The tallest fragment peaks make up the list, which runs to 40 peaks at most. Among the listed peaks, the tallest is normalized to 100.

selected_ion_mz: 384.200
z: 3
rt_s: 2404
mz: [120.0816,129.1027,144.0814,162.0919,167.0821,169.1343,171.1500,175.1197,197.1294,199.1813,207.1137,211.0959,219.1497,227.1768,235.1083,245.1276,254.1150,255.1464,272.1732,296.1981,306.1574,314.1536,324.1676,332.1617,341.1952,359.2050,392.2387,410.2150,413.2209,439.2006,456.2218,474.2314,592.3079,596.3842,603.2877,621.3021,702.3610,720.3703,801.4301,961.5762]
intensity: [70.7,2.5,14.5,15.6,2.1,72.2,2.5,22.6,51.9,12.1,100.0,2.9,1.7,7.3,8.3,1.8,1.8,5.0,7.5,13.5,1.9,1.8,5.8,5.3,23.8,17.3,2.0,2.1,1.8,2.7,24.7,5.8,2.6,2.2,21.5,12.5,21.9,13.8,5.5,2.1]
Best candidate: SFPVVFDSPR
Reliability: 0.90
Runners-up: -
Mods: none
Matched intensity: 86%
Bond coverage: 8 of 9
Protein match: Protein-arginine deiminase type-1 (PADI1, Q9ULC6)
Position in protein: 365-374
Taxon: Homo sapiens
Ions assigned: 120.0816 = F immonium; 169.1343 = int. PV-CO; 175.1197 = y_1; 197.1294 = int. PV; 207.1137 = a_2; 235.1083 = b_2; 245.1276 = int. FP; 255.1464 = y_2-NH3; 272.1732 = y_2; 296.1981 = int. PVV; 314.1536 = b_3-H2O; 332.1617 = b_3; 341.1952 = y_3-H2O; 359.2050 = y_3; 413.2209 = b_4-H2O; 456.2218 = y_4-H2O; 474.2314 = y_4; 603.2877 = y_5-H2O; 621.3021 = y_5; 702.3610 = y_6-H2O; 720.3703 = y_6; 801.4301 = y_7-H2O

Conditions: Organism of origin: Homo sapiens. Enzymatic digestion was performed using trypsin. MS/MS fragmentation: HCD.